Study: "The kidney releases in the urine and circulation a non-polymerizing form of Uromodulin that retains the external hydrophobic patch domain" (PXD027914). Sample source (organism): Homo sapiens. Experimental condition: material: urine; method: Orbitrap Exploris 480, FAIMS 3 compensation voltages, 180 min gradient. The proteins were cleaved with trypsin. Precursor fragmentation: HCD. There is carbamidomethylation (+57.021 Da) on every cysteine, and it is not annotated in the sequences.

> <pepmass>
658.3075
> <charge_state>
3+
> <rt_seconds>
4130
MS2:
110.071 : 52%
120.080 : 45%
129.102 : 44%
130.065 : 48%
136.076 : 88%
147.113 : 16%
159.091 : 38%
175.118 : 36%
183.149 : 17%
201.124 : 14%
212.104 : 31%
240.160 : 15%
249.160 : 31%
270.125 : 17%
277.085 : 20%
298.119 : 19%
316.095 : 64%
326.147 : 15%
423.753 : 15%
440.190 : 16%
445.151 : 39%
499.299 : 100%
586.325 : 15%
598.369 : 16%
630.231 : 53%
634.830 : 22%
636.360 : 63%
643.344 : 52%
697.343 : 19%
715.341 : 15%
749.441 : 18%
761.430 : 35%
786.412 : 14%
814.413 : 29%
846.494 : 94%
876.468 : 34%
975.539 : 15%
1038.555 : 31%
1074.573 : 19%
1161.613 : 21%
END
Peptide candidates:
1) (-17.03)-QWM(+15.99)ENPNNNPIHPNLR	99%
Modified residues: cyclisation to pyroglutamate on the N-terminus and oxidation on M3 | Calculated mass: 1971.9010 Da | Error: -0.2 ppm | Intensity explained: 49% | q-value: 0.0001 | Taxon: Homo sapiens | Measured neutral mass: 1971.901 Da | Residues whose order the peaks leave open: Q1-W2, E4-N5, P6-N7, P13-L15
Peak labels:
y4 499.299
y7 846.494
y5 636.360
Imm-H 110.071
y11^2 643.344
b3 445.151
Imm-W 159.091
y1 175.118
NP internal 212.104
y11-NH3^2 634.830
M(+15.99)E internal 277.085
y9 1074.573
b2 298.119
y6 749.441
a2 270.125
NPNN internal 440.190
NPN internal 326.147
y7^2 423.753
Likely interfering peptide: TRGNANTVWVDYPNIVR (3+), giving y5 598.369, y6 761.430, b8 814.413, y9 1161.613